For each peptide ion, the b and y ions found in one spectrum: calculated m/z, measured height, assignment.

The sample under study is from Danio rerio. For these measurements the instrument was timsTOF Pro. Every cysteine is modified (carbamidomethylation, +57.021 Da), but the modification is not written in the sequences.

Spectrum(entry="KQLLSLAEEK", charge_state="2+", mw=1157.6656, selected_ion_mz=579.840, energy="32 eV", msms=[(257.161, 122, "b2"), (276.155, 136, "y2"), (370.245, 324, "b3"), (405.198, 192, "y3"), (476.235, 468, "y4"), (483.329, 181, "b4"), (570.361, 88, "b5"), (589.319, 402, "y5"), (676.351, 774, "y6"), (683.445, 129, "b6"), (754.482, 144, "b7"), (789.435, 682, "y7"), (883.525, 136, "b8"), (902.519, 999, "y8"), (1012.567, 122, "b9"), (1030.578, 217, "y9")])

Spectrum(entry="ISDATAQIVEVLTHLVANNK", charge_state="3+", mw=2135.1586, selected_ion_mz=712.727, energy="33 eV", msms=[(261.156, 246, "y2"), (316.150, 404, "b3"), (375.199, 121, "y3"), (387.187, 432, "b4"), (446.236, 102, "y4"), (448.751, 205, "y8 2+"), (488.235, 349, "b5"), (505.293, 42, "y9 2+"), (545.304, 107, "y5"), (554.827, 506, "y10 2+"), (559.272, 102, "b6"), (619.349, 404, "y11 2+"), (658.388, 279, "y6"), (668.883, 172, "y12 2+"), (687.331, 93, "b7"), (725.425, 209, "y13 2+"), (789.454, 112, "y14 2+"), (795.447, 195, "y7"), (796.438, 260, "b15 2+"), (800.415, 186, "b8"), (824.973, 999, "y15 2+"), (875.497, 256, "y16 2+"), (896.495, 358, "y8"), (899.483, 181, "b9"), (911.015, 232, "y17 2+"), (968.529, 441, "y18 2+"), (995.534, 42, "b19 2+"), (1009.579, 321, "y9"), (1012.045, 808, "y19 2+"), (1028.526, 279, "b10"), (1108.647, 46, "y10"), (1127.594, 98, "b11"), (1237.690, 42, "y11"), (1336.758, 116, "y12"), (1478.785, 42, "b14")])

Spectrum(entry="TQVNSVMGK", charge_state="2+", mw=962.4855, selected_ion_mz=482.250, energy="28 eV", msms=[(204.134, 337, "y2"), (230.114, 489, "b2"), (329.182, 478, "b3"), (335.175, 793, "y3"), (434.243, 640, "y4"), (443.225, 945, "b4"), (521.275, 803, "y5"), (530.257, 434, "b5"), (629.325, 261, "b6"), (635.318, 543, "y6"), (734.387, 999, "y7"), (862.445, 521, "y8")])

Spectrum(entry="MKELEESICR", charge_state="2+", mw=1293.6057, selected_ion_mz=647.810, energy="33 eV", msms=[(260.143, 462, "b2"), (335.150, 726, "y2"), (389.185, 908, "b3"), (448.234, 503, "y3"), (502.269, 537, "b4"), (535.266, 660, "y4"), (631.312, 83, "b5"), (664.308, 999, "y5"), (760.355, 74, "b6"), (793.351, 371, "y6"), (847.387, 561, "b7"), (906.435, 479, "y7"), (1035.478, 165, "y8"), (1163.573, 264, "y9")])

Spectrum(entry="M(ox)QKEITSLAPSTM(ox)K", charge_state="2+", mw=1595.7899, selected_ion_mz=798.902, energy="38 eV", msms=[(276.101, 807, "b2"), (294.148, 602, "y2"), (395.196, 500, "y3"), (404.196, 282, "b3"), (482.228, 589, "y4"), (533.239, 448, "b4"), (579.281, 999, "y5"), (646.323, 909, "b5"), (650.318, 781, "y6"), (747.371, 538, "b6"), (763.402, 717, "y7"), (834.403, 333, "b7"), (850.434, 141, "y8"), (947.487, 269, "b8"), (951.482, 307, "y9"), (1018.524, 487, "b9"), (1064.566, 179, "y10"), (1115.577, 371, "b10"), (1193.608, 230, "y11"), (1202.609, 141, "b11")])

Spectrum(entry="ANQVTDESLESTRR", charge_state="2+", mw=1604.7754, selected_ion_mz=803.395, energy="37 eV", msms=[(314.146, 122, "b3"), (413.214, 266, "b4"), (432.268, 444, "y3"), (519.300, 999, "y4"), (629.289, 355, "b6"), (648.342, 377, "y5"), (758.332, 311, "b7"), (761.426, 511, "y6"), (845.364, 111, "b8"), (848.458, 122, "y7"), (977.501, 211, "y8"), (1092.528, 122, "y9"), (1193.576, 244, "y10")])

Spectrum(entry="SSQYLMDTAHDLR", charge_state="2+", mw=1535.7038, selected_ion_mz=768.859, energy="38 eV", msms=[(288.203, 999, "y2"), (303.130, 128, "b3"), (403.230, 200, "y3"), (466.193, 451, "b4"), (540.289, 374, "y4"), (579.277, 215, "b5"), (611.326, 307, "y5"), (710.318, 102, "b6"), (712.374, 113, "y6"), (825.345, 215, "b7"), (827.401, 318, "y7"), (926.392, 61, "b8"), (958.441, 225, "y8"), (997.430, 61, "b9"), (1071.525, 215, "y9"), (1234.589, 113, "y10")])

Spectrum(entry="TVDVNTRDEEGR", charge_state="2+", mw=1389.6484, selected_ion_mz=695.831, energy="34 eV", msms=[(232.140, 440, "y2"), (316.150, 595, "b3"), (361.183, 119, "y3"), (415.219, 476, "b4"), (490.226, 214, "y4"), (529.262, 738, "b5"), (605.253, 345, "y5"), (630.309, 107, "b6"), (786.410, 452, "b7"), (901.437, 999, "b8"), (1030.480, 559, "b9"), (1159.523, 226, "b10")])

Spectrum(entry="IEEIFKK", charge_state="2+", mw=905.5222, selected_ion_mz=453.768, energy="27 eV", msms=[(243.134, 174, "b2"), (275.208, 391, "y2"), (372.177, 195, "b3"), (422.276, 999, "y3"), (535.360, 492, "y4"), (632.329, 130, "b5"), (664.403, 876, "y5"), (760.424, 94, "b6"), (793.445, 615, "y6")])

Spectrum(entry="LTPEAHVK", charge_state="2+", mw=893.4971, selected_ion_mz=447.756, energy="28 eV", msms=[(215.139, 231, "b2"), (246.181, 128, "y2"), (383.240, 122, "y3"), (454.277, 268, "y4"), (583.320, 999, "y5"), (680.373, 500, "y6"), (781.420, 305, "y7")])

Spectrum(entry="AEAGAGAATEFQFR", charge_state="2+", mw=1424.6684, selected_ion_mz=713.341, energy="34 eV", msms=[(201.087, 181, "b2"), (272.124, 446, "b3"), (322.187, 584, "y2"), (329.146, 893, "b4"), (400.183, 776, "b5"), (450.246, 457, "y3"), (457.204, 659, "b6"), (528.241, 839, "b7"), (597.314, 999, "y4"), (599.278, 213, "b8"), (700.326, 606, "b9"), (726.357, 393, "y5"), (827.405, 999, "y6"), (829.369, 244, "b10"), (898.442, 584, "y7"), (969.479, 287, "y8"), (976.437, 213, "b11"), (1026.500, 553, "y9"), (1097.537, 330, "y10"), (1154.559, 446, "y11"), (1225.596, 106, "y12")])

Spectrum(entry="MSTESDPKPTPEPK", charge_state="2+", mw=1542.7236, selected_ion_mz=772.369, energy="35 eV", msms=[(219.080, 943, "b2"), (244.166, 549, "y2"), (320.127, 633, "b3"), (449.170, 676, "b4"), (470.261, 718, "y4"), (536.202, 563, "b5"), (571.309, 324, "y5"), (651.229, 999, "b6"), (668.361, 830, "y6"), (748.282, 661, "b7"), (876.377, 253, "b8"), (893.509, 957, "y8"), (1008.536, 155, "y9"), (1095.568, 127, "y10"), (1224.611, 366, "y11")])